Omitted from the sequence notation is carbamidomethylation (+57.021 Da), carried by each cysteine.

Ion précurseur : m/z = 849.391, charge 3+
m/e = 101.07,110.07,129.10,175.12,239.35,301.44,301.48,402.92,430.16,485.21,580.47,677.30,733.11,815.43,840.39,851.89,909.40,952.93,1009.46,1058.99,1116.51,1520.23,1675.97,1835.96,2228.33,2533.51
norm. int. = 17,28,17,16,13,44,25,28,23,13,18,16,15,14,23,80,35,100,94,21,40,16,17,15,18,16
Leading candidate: GEQDVISDGTQVLECSHEGSSRR, probability 90%
Mods: only the fixed ones
Molecular formula: C100H164N34O42S
Cleavages seen: 7 of 22
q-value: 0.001
Observed mass: 2545.151 Da
Peak assignments:
- 175.12: y1
- 851.89: y15(2+)
- 909.40: y16(2+)
- 952.93: y17(2+)
- 1009.46: y18(2+)
- 1058.99: y19(2+)
- 1116.51: y20(2+)
- 430.16: b4
- 101.07: imm Q
- 110.07: imm H

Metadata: Species: Sus scrofa domesticus. Proteins were proteolysed with trypsin. The instrument was Q Exactive HF, and the fragmentation method was HCD.